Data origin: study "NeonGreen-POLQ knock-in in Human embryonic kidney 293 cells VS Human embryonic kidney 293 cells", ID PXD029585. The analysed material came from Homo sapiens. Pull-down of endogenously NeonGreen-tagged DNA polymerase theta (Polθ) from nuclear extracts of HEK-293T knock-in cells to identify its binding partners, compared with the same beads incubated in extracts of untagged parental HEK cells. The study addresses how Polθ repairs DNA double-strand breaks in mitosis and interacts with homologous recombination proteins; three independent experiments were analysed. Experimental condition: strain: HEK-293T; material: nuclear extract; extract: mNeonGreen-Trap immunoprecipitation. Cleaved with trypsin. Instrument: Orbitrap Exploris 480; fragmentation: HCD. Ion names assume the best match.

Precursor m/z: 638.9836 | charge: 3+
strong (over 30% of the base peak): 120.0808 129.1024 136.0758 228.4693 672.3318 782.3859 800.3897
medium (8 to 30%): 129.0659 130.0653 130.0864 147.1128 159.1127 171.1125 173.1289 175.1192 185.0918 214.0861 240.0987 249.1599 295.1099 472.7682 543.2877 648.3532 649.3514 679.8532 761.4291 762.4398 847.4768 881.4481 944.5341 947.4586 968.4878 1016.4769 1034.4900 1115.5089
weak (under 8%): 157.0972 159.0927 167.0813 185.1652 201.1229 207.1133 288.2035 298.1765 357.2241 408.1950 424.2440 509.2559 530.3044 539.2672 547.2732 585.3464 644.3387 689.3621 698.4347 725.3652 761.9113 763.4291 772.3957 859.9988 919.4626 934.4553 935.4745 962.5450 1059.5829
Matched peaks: y1 +K (147.1128) | y4 +NFM (539.2672) | y6 +SV (725.3652) | y7 +G (782.3859) | y8 +V (881.4481) | y9 +S (968.4878) | b3 +RSL (357.2241) | b5 +GE (543.2877) | b6 +E (672.3318) | b7 +Q (800.3897) | b8 +F (947.4586) | b9 +S (1034.4900) | y1-H2O (129.1024) | y1-NH3 (130.0864) | y3-NH3 (408.1950) | b9-H2O (1016.4769) | a6 (644.3387) | a7 (772.3957) | a8 (919.4626) | int. VG (157.0972) | int. LG (171.1125) | int. SL-CO (173.1289) | int. SL (201.1229) | immonium F (120.0808)
Assignment: RSLGEEQFSVGSVNFMK - 0.99
Monoisotopic mass: 1913.9305 Da
Mass error: -0.8 ppm
Intensity explained: 50%
Order taken from the database: R1-L3, G4-E5, S12-V13, N14-M16